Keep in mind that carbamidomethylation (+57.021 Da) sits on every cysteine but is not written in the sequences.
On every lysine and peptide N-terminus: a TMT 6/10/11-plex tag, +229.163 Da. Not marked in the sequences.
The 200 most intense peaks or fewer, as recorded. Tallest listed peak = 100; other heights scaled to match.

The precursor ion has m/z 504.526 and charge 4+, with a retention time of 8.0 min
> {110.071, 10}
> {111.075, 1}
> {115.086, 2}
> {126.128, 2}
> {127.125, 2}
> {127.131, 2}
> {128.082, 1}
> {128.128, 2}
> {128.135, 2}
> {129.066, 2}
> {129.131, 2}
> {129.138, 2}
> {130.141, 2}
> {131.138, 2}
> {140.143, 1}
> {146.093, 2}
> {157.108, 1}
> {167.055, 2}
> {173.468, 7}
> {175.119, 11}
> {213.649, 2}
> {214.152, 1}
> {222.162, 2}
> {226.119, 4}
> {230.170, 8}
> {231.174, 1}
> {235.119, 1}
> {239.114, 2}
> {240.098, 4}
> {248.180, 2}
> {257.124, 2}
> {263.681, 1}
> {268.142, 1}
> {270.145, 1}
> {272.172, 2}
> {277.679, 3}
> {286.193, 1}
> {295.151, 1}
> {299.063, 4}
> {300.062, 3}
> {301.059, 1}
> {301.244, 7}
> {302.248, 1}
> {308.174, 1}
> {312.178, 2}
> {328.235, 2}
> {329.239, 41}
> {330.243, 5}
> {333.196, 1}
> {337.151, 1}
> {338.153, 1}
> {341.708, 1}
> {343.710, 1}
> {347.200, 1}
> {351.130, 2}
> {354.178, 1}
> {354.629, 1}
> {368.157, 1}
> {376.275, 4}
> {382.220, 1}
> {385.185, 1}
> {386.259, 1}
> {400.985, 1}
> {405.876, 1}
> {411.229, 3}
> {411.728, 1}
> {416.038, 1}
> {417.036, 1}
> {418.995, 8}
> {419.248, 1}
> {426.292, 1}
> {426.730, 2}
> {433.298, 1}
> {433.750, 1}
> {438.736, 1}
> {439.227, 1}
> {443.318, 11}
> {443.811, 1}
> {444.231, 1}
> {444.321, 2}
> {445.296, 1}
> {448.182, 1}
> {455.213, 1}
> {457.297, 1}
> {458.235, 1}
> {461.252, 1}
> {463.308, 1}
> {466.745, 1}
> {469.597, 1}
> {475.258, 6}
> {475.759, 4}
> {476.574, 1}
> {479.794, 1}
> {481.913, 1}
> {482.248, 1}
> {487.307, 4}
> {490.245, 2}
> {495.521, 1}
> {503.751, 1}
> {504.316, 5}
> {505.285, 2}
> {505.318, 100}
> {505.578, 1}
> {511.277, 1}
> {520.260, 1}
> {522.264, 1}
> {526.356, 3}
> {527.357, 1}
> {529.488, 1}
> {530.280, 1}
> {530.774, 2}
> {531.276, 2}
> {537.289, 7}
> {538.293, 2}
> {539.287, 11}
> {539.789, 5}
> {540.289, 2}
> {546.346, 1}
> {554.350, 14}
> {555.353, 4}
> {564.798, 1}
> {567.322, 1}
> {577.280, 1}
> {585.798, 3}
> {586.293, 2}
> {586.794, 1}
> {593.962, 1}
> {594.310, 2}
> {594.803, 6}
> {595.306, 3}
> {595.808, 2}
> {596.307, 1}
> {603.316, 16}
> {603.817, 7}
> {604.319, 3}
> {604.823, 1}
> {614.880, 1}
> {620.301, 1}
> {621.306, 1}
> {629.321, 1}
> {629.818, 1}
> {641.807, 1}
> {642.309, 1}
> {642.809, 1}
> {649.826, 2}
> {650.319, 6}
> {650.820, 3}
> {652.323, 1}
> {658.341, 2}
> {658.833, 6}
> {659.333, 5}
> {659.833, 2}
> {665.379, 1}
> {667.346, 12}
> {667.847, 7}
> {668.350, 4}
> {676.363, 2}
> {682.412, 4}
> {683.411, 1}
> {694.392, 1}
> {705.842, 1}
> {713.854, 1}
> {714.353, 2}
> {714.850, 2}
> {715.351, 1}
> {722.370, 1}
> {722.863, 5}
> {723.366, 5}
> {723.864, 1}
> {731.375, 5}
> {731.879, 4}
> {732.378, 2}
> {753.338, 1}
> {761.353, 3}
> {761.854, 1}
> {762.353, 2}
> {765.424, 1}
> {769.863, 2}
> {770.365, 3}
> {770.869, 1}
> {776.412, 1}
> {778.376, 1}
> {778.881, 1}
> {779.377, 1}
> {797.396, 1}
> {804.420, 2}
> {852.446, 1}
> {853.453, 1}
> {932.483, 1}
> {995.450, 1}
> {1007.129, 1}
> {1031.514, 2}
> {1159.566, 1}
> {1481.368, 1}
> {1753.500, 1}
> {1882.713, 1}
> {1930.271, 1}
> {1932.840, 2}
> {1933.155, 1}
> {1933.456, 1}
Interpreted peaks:
  175.119 y(1) +R
  312.178 y(2) +H
  537.289 y(4) +PQ
  347.200 y(5)++ +R
  411.229 y(6)++ +Q
  475.258 y(7)++ +Q
  539.287 y(8)++ +Q
  603.316 y(9)++ +Q
  667.346 y(10)++ +Q
  731.375 y(11)++ +Q
  329.239 b(1) +V
  426.292 b(2) +P
  554.350 b(3) +Q
  682.412 b(4) +Q
  157.108 y(1)-H2O
  295.151 y(2)-NH3
  520.260 y(4)-NH3
  676.363 y(5)-NH3
  804.420 y(6)-NH3
  932.483 y(7)-NH3
  466.745 y(7)-NH3++
  530.774 y(8)-NH3++
  594.803 y(9)-NH3++
  658.833 y(10)-NH3++
  722.863 y(11)-NH3++
  665.379 b(4)-NH3
  301.244 a(1)
  526.356 a(3)
  226.119 internal-PQ
  257.124 internal-QQ
  354.178 internal-PQQ
  382.220 internal-QRP
  385.185 internal-QQQ
  110.071 immonium H
  230.170 intact tag
  126.128 tag reporter
  127.125 tag reporter
  127.131 tag reporter
  128.128 tag reporter
  128.135 tag reporter
  129.131 tag reporter
  129.138 tag reporter
  130.141 tag reporter
  131.138 tag reporter
  111.075 immonium H isotope
  231.174 intact tag isotope
  302.248 a(1) isotope
  330.243 b(1) isotope
  411.728 y(6)++ isotope
  475.759 y(7)++ isotope
  527.357 a(3) isotope
  531.276 y(8)-NH3++ isotope
  538.293 y(4) isotope
  539.789 y(8)++ isotope
  540.289 y(8)++ 2nd isotope
  555.353 b(3) isotope
  595.306 y(9)-NH3++ isotope
  595.808 y(9)-NH3++ 2nd isotope
  596.307 y(9)-NH3++ 3rd isotope
  603.817 y(9)++ isotope
  604.319 y(9)++ 2nd isotope
  604.823 y(9)++ 3rd isotope
  659.333 y(10)-NH3++ isotope
  659.833 y(10)-NH3++ 2nd isotope
  667.847 y(10)++ isotope
  668.350 y(10)++ 2nd isotope
  683.411 b(4) isotope
  723.366 y(11)-NH3++ isotope
  723.864 y(11)-NH3++ 2nd isotope
  731.879 y(11)++ isotope
  732.378 y(11)++ 2nd isotope
Best candidate: VPQQQQQQQRPQHR, very strong, 99%
PTMs: only the fixed ones
Cleavages seen: 12 of 13
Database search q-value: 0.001
From protein: Uncharacterized protein (CTHT_0013350, G0S1E9)
Location: 181-194
Residues the ladder does not order: P11-Q12

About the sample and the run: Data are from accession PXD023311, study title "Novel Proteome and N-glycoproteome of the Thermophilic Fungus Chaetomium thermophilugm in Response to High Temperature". Organism(s): Thermochaetoides thermophila. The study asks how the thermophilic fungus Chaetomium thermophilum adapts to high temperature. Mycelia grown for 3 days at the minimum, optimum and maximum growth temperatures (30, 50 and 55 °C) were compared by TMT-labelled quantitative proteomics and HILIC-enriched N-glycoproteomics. Conditions of this sample: strain: CGMCC 3.17990; material: mycelium; medium: CCM medium; time: 3 days growth; temperature: 30, 50 and 55 °C mixed in one TMT set; fraction: 2. Proteins were subjected to digestion with trypsin. Precursors were fragmented using HCD; instrument: Q Exactive Plus.